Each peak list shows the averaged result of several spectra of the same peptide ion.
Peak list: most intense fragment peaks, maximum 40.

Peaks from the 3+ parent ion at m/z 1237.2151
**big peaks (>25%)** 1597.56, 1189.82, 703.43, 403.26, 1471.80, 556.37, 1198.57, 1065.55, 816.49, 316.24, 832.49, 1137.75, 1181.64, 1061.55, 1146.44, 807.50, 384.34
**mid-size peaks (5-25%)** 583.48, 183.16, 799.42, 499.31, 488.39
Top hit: AMLSIPASN(+0.98)GFEIGSGFAGTDLTGSEHNDEFYMDK
Estimated confidence: high, 90%
Monoisotopic mass: 3708.6236 Da
Order not fixed by the main ion series: A1-L3, P6-I13, G14-T23, G24-E26, N28-D29, Y32-K35
Fragment matches:
b3 316.24
b4 403.26
a5 488.39
b5-NH3 499.31
y4 556.37
y5 703.43
y6 832.49
y8 1061.55
y30+++ 1065.55
y9-NH3 1181.64
y22++ 1189.82
y9 1198.57
y12 1471.80
y30++ 1597.56

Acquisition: The biological source of the sample is Zea mays. How were the ions fragmented? By HCD. Fragment m/z values are accurate only to about 0.5.